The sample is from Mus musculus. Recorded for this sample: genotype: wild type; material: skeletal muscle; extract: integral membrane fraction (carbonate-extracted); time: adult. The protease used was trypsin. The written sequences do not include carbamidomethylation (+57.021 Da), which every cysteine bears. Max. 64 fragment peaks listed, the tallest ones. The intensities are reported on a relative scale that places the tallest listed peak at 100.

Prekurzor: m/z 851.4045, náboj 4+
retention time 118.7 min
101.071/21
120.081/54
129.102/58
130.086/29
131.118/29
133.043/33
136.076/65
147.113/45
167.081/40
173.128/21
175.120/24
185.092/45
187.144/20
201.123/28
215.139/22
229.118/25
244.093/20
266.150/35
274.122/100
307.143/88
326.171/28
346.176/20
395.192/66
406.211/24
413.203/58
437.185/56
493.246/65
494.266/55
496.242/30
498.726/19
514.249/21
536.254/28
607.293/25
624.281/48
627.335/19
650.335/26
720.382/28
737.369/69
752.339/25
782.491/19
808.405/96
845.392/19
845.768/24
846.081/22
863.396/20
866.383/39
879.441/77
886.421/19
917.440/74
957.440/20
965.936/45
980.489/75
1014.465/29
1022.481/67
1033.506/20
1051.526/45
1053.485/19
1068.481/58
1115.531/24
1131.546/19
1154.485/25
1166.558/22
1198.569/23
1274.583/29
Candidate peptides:
1. [+27.9949]-SLPSVETLGCTSVICSDKTGTLTTNQMSVCK (confidence 85%)
2. something unlisted (confidence 15%)
Mass error: +1.9 ppm
Cleavages seen: 15 of 30
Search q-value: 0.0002
Protein match: Sarcoplasmic/endoplasmic reticulum calcium ATPase 1 (Atp2a1, Q8R429)
Protein positions: 335-365
Residues the ladder does not order: S1-L2, V5-L8, G9-T11, S12-V13, C15-L22
Peak assignments: 101.07: Q immonium, 129.10: y1-H2O, 130.09: y1-NH3, 133.04: C(cam) immonium, 147.11: y1, 201.12: a2, 229.12: b2, 307.14: y2, 326.17: b3, 395.19: b4-H2O, 406.21: y3, 413.20: b4, 493.25: y4, 494.27: b5-H2O, 514.25: internal PSVET, 624.28: y5, 627.34: internal PSVETL, 752.34: y6, 866.38: y7, 965.94: y17(2+), 1022.48: y18(2+), 1068.48: y9, 1115.53: y20(2+), 1274.58: y23(2+)